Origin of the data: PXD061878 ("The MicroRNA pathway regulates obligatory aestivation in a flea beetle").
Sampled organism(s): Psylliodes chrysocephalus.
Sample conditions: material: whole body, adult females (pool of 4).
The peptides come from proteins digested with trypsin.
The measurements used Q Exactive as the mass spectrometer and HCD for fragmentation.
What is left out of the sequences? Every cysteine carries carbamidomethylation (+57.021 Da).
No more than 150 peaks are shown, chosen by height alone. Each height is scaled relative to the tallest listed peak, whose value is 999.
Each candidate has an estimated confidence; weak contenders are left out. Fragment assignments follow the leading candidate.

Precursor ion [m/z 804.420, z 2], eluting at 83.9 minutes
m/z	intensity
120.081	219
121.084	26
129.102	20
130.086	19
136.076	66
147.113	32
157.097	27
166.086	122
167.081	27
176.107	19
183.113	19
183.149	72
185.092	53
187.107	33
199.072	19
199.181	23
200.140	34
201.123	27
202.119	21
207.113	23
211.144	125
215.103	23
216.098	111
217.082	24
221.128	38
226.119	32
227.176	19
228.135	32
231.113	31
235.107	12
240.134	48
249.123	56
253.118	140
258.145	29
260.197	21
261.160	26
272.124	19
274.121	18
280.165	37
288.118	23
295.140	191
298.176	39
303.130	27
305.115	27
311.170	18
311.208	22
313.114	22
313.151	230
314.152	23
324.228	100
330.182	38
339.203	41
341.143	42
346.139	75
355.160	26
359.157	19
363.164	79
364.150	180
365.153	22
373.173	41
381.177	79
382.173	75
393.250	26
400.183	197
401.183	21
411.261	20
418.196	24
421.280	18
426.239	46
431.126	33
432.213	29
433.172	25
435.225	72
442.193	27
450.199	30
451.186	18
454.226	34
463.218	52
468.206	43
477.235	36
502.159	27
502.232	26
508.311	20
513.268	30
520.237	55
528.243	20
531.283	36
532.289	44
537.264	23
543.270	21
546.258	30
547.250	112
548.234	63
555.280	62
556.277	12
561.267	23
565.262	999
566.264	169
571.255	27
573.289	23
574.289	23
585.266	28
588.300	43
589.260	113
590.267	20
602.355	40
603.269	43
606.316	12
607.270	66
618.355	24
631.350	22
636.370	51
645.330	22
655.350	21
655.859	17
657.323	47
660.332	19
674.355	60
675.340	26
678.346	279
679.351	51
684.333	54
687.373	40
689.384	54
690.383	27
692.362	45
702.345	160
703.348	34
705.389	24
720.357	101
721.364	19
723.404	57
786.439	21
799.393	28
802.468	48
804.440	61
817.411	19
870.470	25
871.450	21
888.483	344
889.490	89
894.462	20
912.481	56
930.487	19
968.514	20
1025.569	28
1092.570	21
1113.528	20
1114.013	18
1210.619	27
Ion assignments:
y1	166.086
y2	253.118
y3	381.177
y4	468.206
y5	565.262
y6	678.346
y8	888.483
b2	249.123
b3	364.150
b4	463.218
b5	520.237
b6	607.270
b7	720.357
b8	817.411
b9	930.487
y2-H2O	235.107
y3-H2O	363.164
y4-H2O	450.199
y4-NH3	451.186
y5-H2O	547.250
y5-NH3	548.234
y6-H2O	660.332
y8-H2O	870.470
y8-NH3	871.450
b2-H2O	231.113
b3-H2O	346.139
b5-H2O	502.232
b6-H2O	589.260
b7-H2O	702.345
b8-H2O	799.393
b9-H2O	912.481
b10-H2O	1025.569
a2	221.128
a4	435.225
a7	692.362
int VG-CO	129.102
int VG	157.097
int PS-H2O	167.081
int SI-H2O	183.113
int IP-CO	183.149
int PS	185.092
int DV-CO	187.107
int TD-H2O	199.072
int IL-CO	199.181
int SI	201.123
int IP	211.144
int DV	215.103
int SQ	216.098
int TD	217.082
int IL	227.176
int GSI-H2O	240.134
int GSI	258.145
int DVG	272.124
int SIP-H2O	280.165
int PSQ-H2O	295.140
int SIP	298.176
int SQS	303.130
int PSQ	313.151
int IPI	324.228
int DVGS	359.157
int TDVG	373.173
int PSQS	400.183
int SIPI	411.261
int PILP	421.280
int PILPS	508.311
int PILPSQ	636.370
immonium F	120.081
immonium F iso1	121.084
int PSQ iso1	314.152
b3 iso1	365.153
int PSQS iso1	401.183
y5 iso1	566.264
b6-H2O iso1	590.267
y6 iso1	679.351
b7-H2O iso1	703.348
b7 iso1	721.364
y8 iso1	889.490
Proposed peptides:
* FTDVGSIPILPSQSF - 0.99
Calculated monoisotopic mass: 1606.8243 Da | Intensity explained: 73% | Backbone bonds with an ion: 13 of 14 | From protein: glutamate dehydrogenase [NAD(P)(+)] (PSYICH_LOCUS13718, A0A9P0D849) | Position in protein: 475-489 | Neutral mass: 1606.825 Da | Termini: one end was not made by the enzyme | Residues the ladder does not order: F1-T2